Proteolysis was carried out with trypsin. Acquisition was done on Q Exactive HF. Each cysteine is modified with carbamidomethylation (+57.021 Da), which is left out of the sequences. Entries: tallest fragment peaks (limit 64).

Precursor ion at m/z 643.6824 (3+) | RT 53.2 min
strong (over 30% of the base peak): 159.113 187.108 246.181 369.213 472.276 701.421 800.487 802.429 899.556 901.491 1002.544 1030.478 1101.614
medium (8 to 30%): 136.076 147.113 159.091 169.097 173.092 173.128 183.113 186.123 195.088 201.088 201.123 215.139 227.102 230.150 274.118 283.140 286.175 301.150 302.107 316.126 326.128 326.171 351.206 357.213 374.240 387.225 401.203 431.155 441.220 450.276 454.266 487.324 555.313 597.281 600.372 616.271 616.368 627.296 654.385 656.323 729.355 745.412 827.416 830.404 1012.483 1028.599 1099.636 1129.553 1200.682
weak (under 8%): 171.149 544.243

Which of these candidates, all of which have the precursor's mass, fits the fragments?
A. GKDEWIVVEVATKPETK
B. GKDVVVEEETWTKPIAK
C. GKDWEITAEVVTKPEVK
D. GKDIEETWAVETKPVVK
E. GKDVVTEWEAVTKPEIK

C (GKDWEITAEVVTKPEVK). Ion types: b and y; matched: 8 for A, 3 for B, 18 for C, 10 for D and 4 for E.

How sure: very high, 99%
Peaks accounted for: y1 at 147.113 | W immonium at 159.091 | b2-17 at 169.097 | internal-TA at 173.092 | internal-VT-28 at 173.128 | internal-VT-18 at 183.113 | b2 at 186.123 | internal-AE at 201.088 | internal-VT at 201.123 | internal-IT at 215.139 | internal-PE at 227.102 | internal-TK at 230.150 | y2 at 246.181 | b3-18 at 283.140 | b3 at 301.150 | internal-WE at 316.126 | internal-PEV at 326.171 | y3-18 at 357.213 | internal-TAEV at 401.203 | internal-DWE at 431.155 | y8^2 at 450.276 | y4-18 at 454.266 | y4 at 472.276 | internal-DWEI at 544.243 | y5 at 600.372 | b5 at 616.271 | y6 at 701.421 | b6 at 729.355 | y7 at 800.487 | b7 at 830.404 | y8 at 899.556 | y9 at 1028.599 | b9 at 1030.478 | y10 at 1099.636 | b10 at 1129.553 | y11 at 1200.682
Probably mixed in: SVVTVGEEIQVK [z=2] - b2 at 187.108 | b3 at 286.175 | y3 at 374.240 | b4 at 387.225 | y4 at 487.324 | y5 at 616.368 | y6 at 745.412 | y7 at 802.429 | y9 at 1002.544 | y10 at 1101.614